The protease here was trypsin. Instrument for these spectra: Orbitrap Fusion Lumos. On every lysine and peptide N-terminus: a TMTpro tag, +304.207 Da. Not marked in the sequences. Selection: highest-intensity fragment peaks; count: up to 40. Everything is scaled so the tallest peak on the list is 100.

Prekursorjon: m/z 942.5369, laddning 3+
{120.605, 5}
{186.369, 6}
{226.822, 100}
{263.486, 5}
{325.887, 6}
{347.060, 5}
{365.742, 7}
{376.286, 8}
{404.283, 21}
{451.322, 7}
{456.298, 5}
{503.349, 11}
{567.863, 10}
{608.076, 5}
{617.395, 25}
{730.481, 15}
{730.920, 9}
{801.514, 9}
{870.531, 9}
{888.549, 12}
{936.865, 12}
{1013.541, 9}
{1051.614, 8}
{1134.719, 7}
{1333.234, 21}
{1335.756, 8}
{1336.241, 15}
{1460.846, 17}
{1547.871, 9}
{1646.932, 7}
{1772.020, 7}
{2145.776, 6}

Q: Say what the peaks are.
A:
- y_1 +K, 451.322
- y_7, 1134.719
- y_7++, 567.863
- y_10 +PND, 1460.846
- y_10++, 730.920
- y_11 +S, 1547.871
- y_12 +V, 1646.932
- b_1 +V, 404.283
- b_2 +V, 503.349
- b_3 +N, 617.395
- b_4 +I, 730.481
- b_5 +A, 801.514
- b_6 +S, 888.549
- b_7 +Y, 1051.614
- b_6-H2O, 870.531
- a_1, 376.286
- parent-NH3+++, 936.865

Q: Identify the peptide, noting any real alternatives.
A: {"VVNIASYQVSPNDVVSIREK": 0.99}